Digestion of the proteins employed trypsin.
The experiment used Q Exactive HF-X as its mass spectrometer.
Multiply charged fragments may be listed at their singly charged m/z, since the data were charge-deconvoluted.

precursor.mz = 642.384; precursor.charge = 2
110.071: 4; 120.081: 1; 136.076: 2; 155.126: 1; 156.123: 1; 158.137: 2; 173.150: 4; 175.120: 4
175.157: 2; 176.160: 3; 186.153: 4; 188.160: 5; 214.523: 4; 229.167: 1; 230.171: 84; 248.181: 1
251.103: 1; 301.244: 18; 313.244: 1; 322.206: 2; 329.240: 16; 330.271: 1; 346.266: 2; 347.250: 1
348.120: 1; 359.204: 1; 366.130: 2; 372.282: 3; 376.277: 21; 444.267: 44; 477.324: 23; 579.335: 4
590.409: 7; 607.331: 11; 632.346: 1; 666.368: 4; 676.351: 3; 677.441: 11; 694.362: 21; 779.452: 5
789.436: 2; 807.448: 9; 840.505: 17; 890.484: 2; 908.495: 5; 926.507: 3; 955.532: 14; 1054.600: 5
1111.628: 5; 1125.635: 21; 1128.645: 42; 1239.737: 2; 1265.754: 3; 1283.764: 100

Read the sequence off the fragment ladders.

The precursor is at m/z 642.384, its charge is 2+, and its neutral mass is 1282.753 Da.

y series, read from the C-terminus, starting from water plus a proton (19.018):
y1 376.277: +357.259 = K(+229.16)
y2 477.324: +101.047 = T
y3 590.409: +113.085 = L/I
y4 677.441: +87.032 = S
y5 840.505: +163.064 = Y
y6 955.532: +115.027 = D
Taking the last y ion from MH+ leaves 328.23 = V with the terminal +229.16

b ions, from the N-terminus, starting at a proton (1.007):
b1 329.240: +328.233 = V with the terminal +229.16
b2 444.267: +115.027 = D
b3 607.331: +163.064 = Y
b4 694.362: +87.031 = S
b5 807.448: +113.086 = L/I
b6 908.495: +101.047 = T
From the final b ion to the full peptide (MH+, water subtracted): 357.26 = K(+229.16)

The peptide [TMT6plex]-VDYSITK[TMT6plex] is the match, with a theoretical mass of 1282.754 Da. The masses do not tell L from I, so that choice is not read from the ladders.

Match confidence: 0.99
Assigned peaks: imm Y (136.076), cleaved tag (230.171), int(YS) (251.103), a1 (301.244), b1 (329.240), int(DYS-H2O) (348.120), int(DYS) (366.130), y1 (376.277), b2 (444.267), y2 (477.324), a3 (579.335), y3 (590.409), b3 (607.331), a4 (666.368), b4-H2O (676.351), y4 (677.441), b4 (694.362), a5 (779.452), b5-H2O (789.436), b5 (807.448), y5 (840.505), b6-H2O (890.484), b6 (908.495), y6 (955.532), precursor (1283.764)